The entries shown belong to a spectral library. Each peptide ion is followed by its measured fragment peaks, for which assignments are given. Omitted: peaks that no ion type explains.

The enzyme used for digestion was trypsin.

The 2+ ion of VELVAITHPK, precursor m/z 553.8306
229.118 | 100 "b2"
314.208 | 6 "a3"
342.201 | 26 "b3"
352.198 | 8 "int(ITH)"
423.232 | 16 "int(AITH)"
423.256 | 6 "b4-H2O"
482.271 | 16 "y4"
504.296 | 10 "y9 2+"
595.354 | 11 "y5"
878.537 | 12 "y8"
P(correct): 0.99

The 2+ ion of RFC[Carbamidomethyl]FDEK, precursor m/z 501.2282
120.081 | 29 "F immonium"
130.088 | 40 "y1-NH3"
258.148 | 99 "y2-H2O"
276.150 | 35 "y2"
287.153 | 58 "b2-NH3"
304.176 | 23 "b2"
436.217 | 23 "a3"
447.180 | 17 "b3-NH3"
464.216 | 23 "b3"
594.251 | 17 "b4-NH3"
611.282 | 29 "b4"
709.277 | 35 "b5-NH3"
726.300 | 100 "b5"
827.348 | 30 "y6-H2O"
855.354 | 29 "b6"
P(correct): 0.90